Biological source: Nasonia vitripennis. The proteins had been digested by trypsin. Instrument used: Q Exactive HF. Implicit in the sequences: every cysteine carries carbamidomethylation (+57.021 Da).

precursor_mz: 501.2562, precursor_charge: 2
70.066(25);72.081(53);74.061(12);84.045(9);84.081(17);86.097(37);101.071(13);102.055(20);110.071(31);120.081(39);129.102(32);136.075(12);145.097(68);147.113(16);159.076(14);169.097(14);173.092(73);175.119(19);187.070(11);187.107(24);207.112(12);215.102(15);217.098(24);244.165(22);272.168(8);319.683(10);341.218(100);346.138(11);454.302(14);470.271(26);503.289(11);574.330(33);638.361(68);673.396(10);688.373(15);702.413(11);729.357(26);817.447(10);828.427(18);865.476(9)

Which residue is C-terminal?
The residue is arginine (R).

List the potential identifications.
FSEPAPTPR (99%)

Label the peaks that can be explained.
- 638.361: y6
- 120.081: imm(F)
- 470.271: y4
- 70.066: imm(P)
- 217.098: b2-H2O
- 102.055: imm(E)
- 175.119: y1
- 207.112: a2
- 74.061: imm(T)
- 346.138: b3-H2O
- 319.683: y6^2
- 84.045: imm(E-H2O)
- 272.168: y2
Apparently also in the isolation window: TAVCDIPPK, 2+, precursor 500.76. Ions: y1 147.113, b2 173.092, y2 244.165, y3 341.218, y4 454.302, y6 729.357, y7 828.427